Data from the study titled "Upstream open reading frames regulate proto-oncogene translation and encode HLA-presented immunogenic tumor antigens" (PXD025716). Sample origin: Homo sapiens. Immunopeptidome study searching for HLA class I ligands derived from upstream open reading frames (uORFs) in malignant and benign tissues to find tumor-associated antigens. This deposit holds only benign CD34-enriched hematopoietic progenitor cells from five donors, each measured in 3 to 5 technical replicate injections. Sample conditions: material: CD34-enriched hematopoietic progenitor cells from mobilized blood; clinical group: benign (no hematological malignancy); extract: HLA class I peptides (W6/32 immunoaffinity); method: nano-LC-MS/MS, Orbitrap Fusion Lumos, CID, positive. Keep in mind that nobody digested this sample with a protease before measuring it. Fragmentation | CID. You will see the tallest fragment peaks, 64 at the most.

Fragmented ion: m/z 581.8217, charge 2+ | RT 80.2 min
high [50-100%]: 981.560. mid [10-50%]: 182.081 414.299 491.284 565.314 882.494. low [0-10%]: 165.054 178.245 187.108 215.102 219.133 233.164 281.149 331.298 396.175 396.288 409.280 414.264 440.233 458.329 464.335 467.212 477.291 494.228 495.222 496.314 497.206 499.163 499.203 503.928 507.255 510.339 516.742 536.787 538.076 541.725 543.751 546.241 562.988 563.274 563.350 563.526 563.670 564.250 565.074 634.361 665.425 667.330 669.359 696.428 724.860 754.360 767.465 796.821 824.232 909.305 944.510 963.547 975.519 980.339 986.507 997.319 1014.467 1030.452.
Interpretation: LPVVSSLADVY - almost certain, 99%
Modifications: none
Formula: C54H87N11O17
Theoretical neutral mass: 1161.6281 Da
Mass error: +0.6 ppm
Matched intensity: 44%
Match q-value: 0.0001
Source protein: Protein transport protein Sec24B (SEC24B, O95487)
Organism: Homo sapiens
Peak labels: 182.081: y1; 187.108: internal VS; 215.102: internal DV; 281.149: y2; 396.175: y3; 409.280: b4; 467.212: y4; 496.314: b5; 667.330: y6; 696.428: b7; 754.360: y7; 767.465: b8; 882.494: b9; 963.547: b10-H2O; 981.560: b10